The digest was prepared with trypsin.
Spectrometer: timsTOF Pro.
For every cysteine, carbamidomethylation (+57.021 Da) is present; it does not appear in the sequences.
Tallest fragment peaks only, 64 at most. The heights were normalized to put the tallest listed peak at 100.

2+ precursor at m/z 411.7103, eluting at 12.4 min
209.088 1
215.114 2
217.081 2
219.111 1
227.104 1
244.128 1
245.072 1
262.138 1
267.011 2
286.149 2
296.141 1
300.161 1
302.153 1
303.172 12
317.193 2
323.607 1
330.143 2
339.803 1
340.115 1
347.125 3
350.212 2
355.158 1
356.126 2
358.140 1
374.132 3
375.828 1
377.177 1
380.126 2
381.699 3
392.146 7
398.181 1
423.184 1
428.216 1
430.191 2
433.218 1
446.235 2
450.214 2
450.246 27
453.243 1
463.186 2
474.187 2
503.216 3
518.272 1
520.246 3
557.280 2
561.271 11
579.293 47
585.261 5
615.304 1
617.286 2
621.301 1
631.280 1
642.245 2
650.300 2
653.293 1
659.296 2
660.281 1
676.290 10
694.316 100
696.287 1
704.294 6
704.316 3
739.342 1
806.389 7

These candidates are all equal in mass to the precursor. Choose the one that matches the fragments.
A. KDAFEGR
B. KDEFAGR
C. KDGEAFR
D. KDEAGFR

Candidate B, KDEFAGR.

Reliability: 0.99
Ion assignments: 215.11 y2-NH3; 219.11 int. FA; 227.10 b2-NH3; 244.13 b2; 286.15 y3-NH3; 296.14 b5^2+; 303.17 y3; 355.16 b3-H2O; 374.13 int. DEF-H2O; 392.15 int. DEF; 433.22 y4-NH3; 450.25 y4; 463.19 int. DEFA; 503.22 b4-NH3; 520.25 b4; 561.27 y5-H2O; 579.29 y5; 631.28 b6-NH3; 694.32 y6